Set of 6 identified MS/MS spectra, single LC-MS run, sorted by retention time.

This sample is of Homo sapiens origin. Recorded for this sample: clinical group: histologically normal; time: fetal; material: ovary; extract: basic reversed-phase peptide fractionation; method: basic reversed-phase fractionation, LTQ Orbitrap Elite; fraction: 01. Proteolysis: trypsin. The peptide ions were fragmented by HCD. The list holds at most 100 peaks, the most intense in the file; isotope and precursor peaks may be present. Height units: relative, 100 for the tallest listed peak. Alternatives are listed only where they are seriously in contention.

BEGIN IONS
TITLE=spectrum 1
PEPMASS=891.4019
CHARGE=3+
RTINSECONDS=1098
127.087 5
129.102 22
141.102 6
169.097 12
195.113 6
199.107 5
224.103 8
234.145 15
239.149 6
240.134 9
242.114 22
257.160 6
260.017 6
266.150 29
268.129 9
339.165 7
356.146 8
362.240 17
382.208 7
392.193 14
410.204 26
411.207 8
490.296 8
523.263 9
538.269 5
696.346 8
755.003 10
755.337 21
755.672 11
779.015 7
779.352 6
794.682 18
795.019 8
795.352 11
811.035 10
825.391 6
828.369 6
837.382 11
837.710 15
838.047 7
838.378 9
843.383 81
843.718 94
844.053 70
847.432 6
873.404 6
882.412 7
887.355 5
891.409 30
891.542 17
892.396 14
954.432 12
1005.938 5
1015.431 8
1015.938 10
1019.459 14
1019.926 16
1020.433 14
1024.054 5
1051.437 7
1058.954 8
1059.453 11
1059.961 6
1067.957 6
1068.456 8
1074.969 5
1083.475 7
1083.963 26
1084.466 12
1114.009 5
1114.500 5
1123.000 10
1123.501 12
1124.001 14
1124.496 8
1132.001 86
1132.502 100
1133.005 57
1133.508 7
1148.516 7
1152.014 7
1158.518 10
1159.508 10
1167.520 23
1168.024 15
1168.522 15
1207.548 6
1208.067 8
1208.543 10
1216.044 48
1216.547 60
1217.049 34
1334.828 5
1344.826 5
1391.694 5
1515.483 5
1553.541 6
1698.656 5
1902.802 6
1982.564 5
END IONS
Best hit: SGPPAPEEEEEEERQSGNTEQKSK
Posterior probability: 0.90
Molecular formula: C107H170N32O48 | Calculated monoisotopic mass: 2671.1845 Da | Mass error: -0.2 ppm | Explained intensity: 64% | Taxon: Homo sapiens
Labelled peaks: {"129.102": "y1-H2O", "224.103": "b3-H2O", "234.145": "y2", "242.114": "b3", "266.150": "int. PPA", "339.165": "b4", "356.146": "int. PEE", "362.240": "y3", "382.208": "a5", "392.193": "b5-H2O", "410.204": "b5", "411.207": "b5 isotope", "490.296": "y4", "696.346": "y12++", "811.035": "y21+++", "825.391": "y14++", "843.383": "y22+++", "843.718": "y22+++ isotope", "844.053": "y22+++ 2nd isotope", "954.432": "y16++", "1074.969": "y18-NH3++", "1083.475": "y18++", "1123.000": "y19-H2O++", "1123.501": "y19-H2O++ isotope", "1124.001": "y19-H2O++ 2nd isotope", "1124.496": "y19-H2O++ 3rd isotope", "1132.001": "y19++", "1132.502": "y19++ isotope", "1133.005": "y19++ 2nd isotope", "1133.508": "y19++ 3rd isotope", "1158.518": "y20-H2O++", "1167.520": "y20++", "1168.024": "y20++ isotope", "1168.522": "y20++ 2nd isotope", "1216.044": "y21++", "1216.547": "y21++ isotope", "1217.049": "y21++ 2nd isotope", "1391.694": "y12"}

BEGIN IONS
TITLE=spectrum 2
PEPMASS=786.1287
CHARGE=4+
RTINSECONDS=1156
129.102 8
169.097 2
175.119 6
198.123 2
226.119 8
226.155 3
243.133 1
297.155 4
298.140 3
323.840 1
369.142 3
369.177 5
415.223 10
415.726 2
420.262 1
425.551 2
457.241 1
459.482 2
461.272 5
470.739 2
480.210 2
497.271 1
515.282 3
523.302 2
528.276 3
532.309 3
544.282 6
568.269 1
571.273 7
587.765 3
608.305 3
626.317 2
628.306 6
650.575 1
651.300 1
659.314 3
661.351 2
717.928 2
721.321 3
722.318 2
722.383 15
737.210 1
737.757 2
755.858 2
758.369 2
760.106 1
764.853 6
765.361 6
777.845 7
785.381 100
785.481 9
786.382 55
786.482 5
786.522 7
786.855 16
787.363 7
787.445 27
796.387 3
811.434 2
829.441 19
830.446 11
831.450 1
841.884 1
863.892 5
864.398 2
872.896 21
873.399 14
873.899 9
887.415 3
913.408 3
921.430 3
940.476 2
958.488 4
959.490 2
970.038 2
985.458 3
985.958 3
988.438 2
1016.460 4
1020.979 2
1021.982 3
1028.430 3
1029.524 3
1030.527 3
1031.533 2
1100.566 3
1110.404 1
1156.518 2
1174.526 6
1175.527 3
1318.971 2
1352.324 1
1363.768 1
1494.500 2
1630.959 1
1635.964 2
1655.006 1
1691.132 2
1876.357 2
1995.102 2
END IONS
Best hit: KAEGAATEEEGTPKESEPQAAAEPAEAKEGK at M+1
Posterior probability: 0.90
Molecular formula: C130H210N36O54 | Calculated monoisotopic mass: 3139.4793 Da | Explained intensity: 41% | Taxon: Homo sapiens
Labelled peaks: {"129.102": "y1-H2O", "169.097": "int. PA", "198.123": "int. PQ-CO", "226.119": "int. PQ", "226.155": "int. PK", "297.155": "int. PQA", "298.140": "int. AEP", "369.177": "b4-NH3", "415.223": "y8++", "415.726": "y8++ isotope", "457.241": "b5", "461.272": "y4", "470.739": "y9-H2O++", "497.271": "int. PAEAK", "515.282": "y5-NH3", "528.276": "b6", "532.309": "y5", "568.269": "int. PQAAAE", "571.273": "int. PKESE", "587.765": "b12++", "626.317": "int. PAEAKE", "661.351": "y6", "755.858": "b15-H2O++", "758.369": "b8", "764.853": "b15++", "765.361": "b15++ isotope", "811.434": "y8-H2O", "829.441": "y8", "830.446": "y8 isotope", "831.450": "y8 2nd isotope", "863.892": "b17-H2O++", "864.398": "b17-H2O++ isotope", "872.896": "b17++", "873.399": "b17++ isotope", "873.899": "b17++ 2nd isotope", "887.415": "b9", "921.430": "b18++", "940.476": "y9-H2O", "958.488": "y9", "959.490": "y9 isotope", "985.458": "b19++", "985.958": "b19++ isotope", "1016.460": "b10", "1020.979": "b20++", "1029.524": "y10", "1030.527": "y10 isotope", "1031.533": "y10 2nd isotope", "1100.566": "y11", "1156.518": "b23++", "1174.526": "b12", "1175.527": "b12 isotope"}

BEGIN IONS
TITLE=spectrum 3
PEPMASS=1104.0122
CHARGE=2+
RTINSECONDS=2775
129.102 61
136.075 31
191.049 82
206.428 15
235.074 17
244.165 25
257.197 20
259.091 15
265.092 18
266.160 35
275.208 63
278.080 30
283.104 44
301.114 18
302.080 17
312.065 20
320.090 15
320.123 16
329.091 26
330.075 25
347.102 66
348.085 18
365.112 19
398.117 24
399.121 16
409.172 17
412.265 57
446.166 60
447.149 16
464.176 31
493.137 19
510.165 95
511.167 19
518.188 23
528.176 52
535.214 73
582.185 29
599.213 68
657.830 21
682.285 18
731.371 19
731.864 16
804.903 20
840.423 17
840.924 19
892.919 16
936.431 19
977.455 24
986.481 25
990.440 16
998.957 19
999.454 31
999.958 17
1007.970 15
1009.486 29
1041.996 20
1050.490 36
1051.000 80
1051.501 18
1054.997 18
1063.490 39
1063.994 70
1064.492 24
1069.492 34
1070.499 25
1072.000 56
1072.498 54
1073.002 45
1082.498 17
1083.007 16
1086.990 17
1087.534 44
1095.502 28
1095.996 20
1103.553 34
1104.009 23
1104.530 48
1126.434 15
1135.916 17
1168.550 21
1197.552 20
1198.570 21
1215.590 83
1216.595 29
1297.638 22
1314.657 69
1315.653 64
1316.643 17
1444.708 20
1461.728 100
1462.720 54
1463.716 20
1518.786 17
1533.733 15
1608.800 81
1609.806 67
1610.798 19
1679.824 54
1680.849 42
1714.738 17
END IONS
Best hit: (carb)-M(ox)SSYAFFVQTC(cam)REEHKK
Posterior probability: 0.90
Molecular formula: C95H143N27O30S2 | Calculated monoisotopic mass: 2205.9936 Da | Mass error: +7.4 ppm | Explained intensity: 60%
Labelled peaks: {"129.102": "y1-H2O", "136.075": "imm(Y)", "191.049": "b1", "257.197": "y2-H2O", "259.091": "int. EE", "266.160": "int. HK", "275.208": "y2", "278.080": "b2", "301.114": "b3-CH4SO", "347.102": "b3-H2O", "365.112": "b3", "409.172": "int. SSYA", "412.265": "y3", "464.176": "b4-CH4SO", "510.165": "b4-H2O", "511.167": "b4-H2O isotope", "528.176": "b4", "535.214": "b5-CH4SO", "599.213": "b5", "657.830": "y10++", "682.285": "b6-CH4SO", "731.371": "y11++", "804.903": "y12++", "840.423": "y13++", "840.924": "y13++ isotope", "986.481": "y7", "1072.000": "parent-CH4SO++", "1072.498": "parent-CH4SO++ isotope", "1073.002": "parent-CH4SO++ 2nd isotope", "1087.534": "y8", "1095.502": "parent-NH3++", "1095.996": "parent-NH3++ isotope", "1104.009": "parent++", "1198.570": "y9-NH3", "1215.590": "y9", "1216.595": "y9 isotope", "1297.638": "y10-NH3", "1314.657": "y10", "1315.653": "y10 isotope", "1444.708": "y11-NH3", "1461.728": "y11", "1462.720": "y11 isotope", "1463.716": "y11 2nd isotope", "1608.800": "y12", "1609.806": "y12 isotope", "1610.798": "y12 2nd isotope", "1679.824": "y13"}

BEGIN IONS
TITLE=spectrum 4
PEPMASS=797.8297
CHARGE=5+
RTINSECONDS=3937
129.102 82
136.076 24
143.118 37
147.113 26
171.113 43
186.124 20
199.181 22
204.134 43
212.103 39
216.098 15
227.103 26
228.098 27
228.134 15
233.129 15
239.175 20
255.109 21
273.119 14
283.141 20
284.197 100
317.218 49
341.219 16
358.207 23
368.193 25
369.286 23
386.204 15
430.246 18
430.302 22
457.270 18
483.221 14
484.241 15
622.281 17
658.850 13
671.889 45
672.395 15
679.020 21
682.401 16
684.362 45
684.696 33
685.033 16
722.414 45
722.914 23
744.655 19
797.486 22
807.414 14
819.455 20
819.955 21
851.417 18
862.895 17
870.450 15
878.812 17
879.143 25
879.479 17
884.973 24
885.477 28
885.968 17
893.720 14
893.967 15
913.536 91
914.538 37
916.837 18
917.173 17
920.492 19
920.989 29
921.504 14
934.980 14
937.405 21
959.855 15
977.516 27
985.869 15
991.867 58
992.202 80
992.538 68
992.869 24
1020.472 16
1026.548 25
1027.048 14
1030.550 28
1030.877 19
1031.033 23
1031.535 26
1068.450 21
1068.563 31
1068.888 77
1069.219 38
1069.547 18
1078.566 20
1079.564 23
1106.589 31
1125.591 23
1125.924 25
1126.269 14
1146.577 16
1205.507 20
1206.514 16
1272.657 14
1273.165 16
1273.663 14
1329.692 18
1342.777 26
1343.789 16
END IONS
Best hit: IGIIGGTGLDDPEILEGRTEKYVDTPFGKPSDALILGK
Posterior probability: 0.90
Molecular formula: C179H290N44O58 | Calculated monoisotopic mass: 3984.1096 Da | Mass error: +0.6 ppm | Explained intensity: 46% | Taxon: Homo sapiens
Labelled peaks: {"129.102": "y1-H2O", "136.076": "imm(Y)", "143.118": "a2", "147.113": "y1", "171.113": "b2", "186.124": "y2-H2O", "204.134": "y2", "216.098": "int. GGT", "228.134": "int. IGG", "273.119": "int. GGTG", "284.197": "b3", "317.218": "y3", "341.219": "int. GIIG", "430.246": "int. PFGK", "430.302": "y4", "457.270": "y9++", "484.241": "int. PSDAL", "671.889": "y13++", "672.395": "y13++ isotope", "722.414": "y14++", "722.914": "y14++ isotope", "878.812": "y24+++", "879.143": "y24+++ isotope", "879.479": "y24+++ 2nd isotope", "913.536": "y9", "914.538": "y9 isotope", "991.867": "y27+++", "992.202": "y27+++ isotope", "992.538": "y27+++ 2nd isotope", "992.869": "y27+++ 3rd isotope", "1030.550": "y19-H2O++", "1068.563": "y29+++", "1342.777": "y13", "1343.789": "y13 isotope"}

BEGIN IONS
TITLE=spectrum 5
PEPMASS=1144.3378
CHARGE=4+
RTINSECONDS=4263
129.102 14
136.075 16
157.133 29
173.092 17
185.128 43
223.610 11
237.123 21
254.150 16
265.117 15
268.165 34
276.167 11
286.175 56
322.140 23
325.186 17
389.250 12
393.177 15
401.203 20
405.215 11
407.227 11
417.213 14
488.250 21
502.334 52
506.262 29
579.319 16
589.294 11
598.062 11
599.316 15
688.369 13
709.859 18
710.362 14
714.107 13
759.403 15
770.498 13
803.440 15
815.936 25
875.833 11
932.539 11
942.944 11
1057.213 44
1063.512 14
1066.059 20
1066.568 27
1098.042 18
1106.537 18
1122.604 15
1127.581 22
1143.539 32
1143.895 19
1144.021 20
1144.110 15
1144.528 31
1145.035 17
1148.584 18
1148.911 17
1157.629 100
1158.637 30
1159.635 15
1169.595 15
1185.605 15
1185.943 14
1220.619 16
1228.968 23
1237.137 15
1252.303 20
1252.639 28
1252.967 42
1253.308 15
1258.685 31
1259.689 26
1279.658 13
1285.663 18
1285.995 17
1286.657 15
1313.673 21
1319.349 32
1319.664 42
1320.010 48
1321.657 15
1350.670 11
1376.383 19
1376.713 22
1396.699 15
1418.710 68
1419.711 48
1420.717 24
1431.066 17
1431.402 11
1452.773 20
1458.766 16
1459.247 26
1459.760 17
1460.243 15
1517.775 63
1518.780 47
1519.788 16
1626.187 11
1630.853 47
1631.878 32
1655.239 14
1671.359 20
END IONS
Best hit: LATYGITVAELTGDHQLC(cam)KEEISATQIIVC(cam)TPEKWDIITR at M+1
Posterior probability: 0.85
Lower-ranked matches: LATYGITVAELTGDHQ(deam)LC(cam)KEEISATQIIVC(cam)TPEKWDIITR [0.05]
A deamidated peptide is hard to tell from a heavier isotope of the unmodified one.
Molecular formula: C201H326N52O65S2 | Calculated monoisotopic mass: 4572.3244 Da | Explained intensity: 55% | Taxon: Homo sapiens
Labelled peaks, assuming the first: {"136.075": "imm(Y)", "157.133": "a2", "173.092": "int. AT", "185.128": "b2", "237.123": "int. TY-CO", "265.117": "int. TY", "268.165": "b3-H2O", "276.167": "y2", "286.175": "b3", "322.140": "int. TYG", "389.250": "y3", "393.177": "int. ATYG", "401.203": "int. TVAE", "488.250": "b5-H2O", "502.334": "y4", "506.262": "b5", "579.319": "y9++", "709.859": "y11++", "710.362": "y11++ isotope", "803.440": "y6", "815.936": "y13++", "1066.059": "y18++", "1066.568": "y18++ isotope", "1122.604": "y19++", "1157.629": "y9", "1158.637": "y9 isotope", "1159.635": "y9 2nd isotope", "1185.605": "y30+++", "1185.943": "y30+++ isotope", "1252.303": "y32+++", "1252.639": "y32+++ isotope", "1252.967": "y32+++ 2nd isotope", "1253.308": "y32+++ 3rd isotope", "1258.685": "y10", "1259.689": "y10 isotope", "1319.664": "b35+++", "1418.710": "y11", "1419.711": "y11 isotope", "1420.717": "y11 2nd isotope", "1517.775": "y12", "1518.780": "y12 isotope", "1519.788": "y12 2nd isotope", "1630.853": "y13"}

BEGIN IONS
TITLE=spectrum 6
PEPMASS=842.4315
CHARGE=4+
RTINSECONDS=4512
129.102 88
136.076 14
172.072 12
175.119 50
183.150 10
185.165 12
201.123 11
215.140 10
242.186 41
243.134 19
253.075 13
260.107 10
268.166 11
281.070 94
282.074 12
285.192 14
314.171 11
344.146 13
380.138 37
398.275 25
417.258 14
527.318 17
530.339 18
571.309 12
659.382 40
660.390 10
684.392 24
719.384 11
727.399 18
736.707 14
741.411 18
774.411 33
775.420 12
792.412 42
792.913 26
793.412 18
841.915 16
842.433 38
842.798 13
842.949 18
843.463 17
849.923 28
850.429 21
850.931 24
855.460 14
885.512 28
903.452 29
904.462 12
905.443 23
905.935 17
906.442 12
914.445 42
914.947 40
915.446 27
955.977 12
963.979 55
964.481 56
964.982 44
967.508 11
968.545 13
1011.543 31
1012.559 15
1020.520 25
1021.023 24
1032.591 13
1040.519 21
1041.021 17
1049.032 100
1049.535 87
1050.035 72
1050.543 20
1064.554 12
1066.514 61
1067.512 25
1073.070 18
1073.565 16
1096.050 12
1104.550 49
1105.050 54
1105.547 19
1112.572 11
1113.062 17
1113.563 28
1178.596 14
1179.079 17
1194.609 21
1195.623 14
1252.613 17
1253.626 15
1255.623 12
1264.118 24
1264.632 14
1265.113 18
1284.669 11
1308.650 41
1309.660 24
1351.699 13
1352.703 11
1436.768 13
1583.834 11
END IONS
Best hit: (carb)-LKLEAELGNMQGLVEDFKNKYEDEINKR
Posterior probability: 0.99
Molecular formula: C146H236N40O49S | Calculated monoisotopic mass: 3365.6926 Da | Mass error: +1.3 ppm | Explained intensity: 73% | Taxon: Homo sapiens
Labelled peaks: {"129.102": "a1", "136.076": "imm(Y)", "172.072": "int. GN", "175.119": "y1", "215.140": "int. LE-CO", "242.186": "int. KL", "243.134": "int. LE", "260.107": "int. MQ", "268.166": "b2-NH3", "285.192": "b2", "314.171": "int. LEA", "344.146": "int. VED", "398.275": "b3", "417.258": "y3", "527.318": "b4", "530.339": "y4", "659.382": "y5", "660.390": "y5 isotope", "727.399": "b6", "774.411": "y6", "775.420": "y6 isotope", "792.412": "y12++", "792.913": "y12++ isotope", "793.412": "y12++ 2nd isotope", "842.433": "parent++++", "849.923": "y13++", "850.429": "y13++ isotope", "850.931": "y13++ 2nd isotope", "903.452": "y7", "904.462": "y7 isotope", "905.443": "y14-H2O++", "914.445": "y14++", "914.947": "y14++ isotope", "915.446": "y14++ 2nd isotope", "963.979": "y15++", "964.481": "y15++ isotope", "964.982": "y15++ 2nd isotope", "1011.543": "b9", "1020.520": "y16++", "1021.023": "y16++ isotope", "1040.519": "y17-NH3++", "1041.021": "y17-NH3++ isotope", "1049.032": "y17++", "1049.535": "y17++ isotope", "1050.035": "y17++ 2nd isotope", "1050.543": "y17++ 3rd isotope", "1066.514": "y8", "1067.512": "y8 isotope", "1104.550": "y18-NH3++", "1105.050": "y18-NH3++ isotope", "1105.547": "y18-NH3++ 2nd isotope", "1113.062": "y18++", "1113.563": "y18++ isotope", "1178.596": "y19++", "1194.609": "y9", "1195.623": "y9 isotope", "1264.118": "y21++", "1308.650": "y10", "1309.660": "y10 isotope", "1583.834": "y12"}